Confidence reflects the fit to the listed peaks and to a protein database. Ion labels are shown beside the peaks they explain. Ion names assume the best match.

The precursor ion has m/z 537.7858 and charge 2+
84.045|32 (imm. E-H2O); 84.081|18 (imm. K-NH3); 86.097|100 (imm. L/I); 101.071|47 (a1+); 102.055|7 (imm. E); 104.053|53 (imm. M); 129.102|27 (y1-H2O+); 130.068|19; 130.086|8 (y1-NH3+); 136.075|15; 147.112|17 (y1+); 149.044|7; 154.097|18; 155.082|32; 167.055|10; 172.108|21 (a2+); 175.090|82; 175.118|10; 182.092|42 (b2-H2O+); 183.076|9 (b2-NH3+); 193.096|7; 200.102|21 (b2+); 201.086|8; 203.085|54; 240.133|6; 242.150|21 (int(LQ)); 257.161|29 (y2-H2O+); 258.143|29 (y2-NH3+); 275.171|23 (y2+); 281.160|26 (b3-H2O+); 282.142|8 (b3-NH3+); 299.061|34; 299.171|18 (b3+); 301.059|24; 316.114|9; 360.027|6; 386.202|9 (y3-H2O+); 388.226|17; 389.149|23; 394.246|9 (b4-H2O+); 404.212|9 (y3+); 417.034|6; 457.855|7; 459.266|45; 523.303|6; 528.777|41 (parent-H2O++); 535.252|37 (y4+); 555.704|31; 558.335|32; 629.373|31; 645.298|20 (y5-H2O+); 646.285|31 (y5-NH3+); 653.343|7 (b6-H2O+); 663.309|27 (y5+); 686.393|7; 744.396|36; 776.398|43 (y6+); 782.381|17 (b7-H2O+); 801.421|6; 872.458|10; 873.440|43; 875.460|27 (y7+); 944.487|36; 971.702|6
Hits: {"QAVLQMEQK": 0.99}
Mods: none
Molecular formula: C45H79N13O15S
Matched intensity: 55%
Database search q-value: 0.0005
Neutral mass: 1073.557 Da
Another precursor seems to contribute: MAADQVANVR/2 at m/z 537.77, with y1+ 175.118, b2+ 203.085, y3+ 388.226, b4+ 389.149, y4+ 459.266, y5+ 558.335, y6+ 686.393, y7+ 801.421, y8+ 872.458

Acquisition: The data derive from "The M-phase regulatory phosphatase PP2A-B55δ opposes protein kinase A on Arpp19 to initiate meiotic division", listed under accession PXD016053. Sample from Xenopus laevis. The peptides result from digestion with trypsin. What were the spectra measured on? Q Exactive Plus.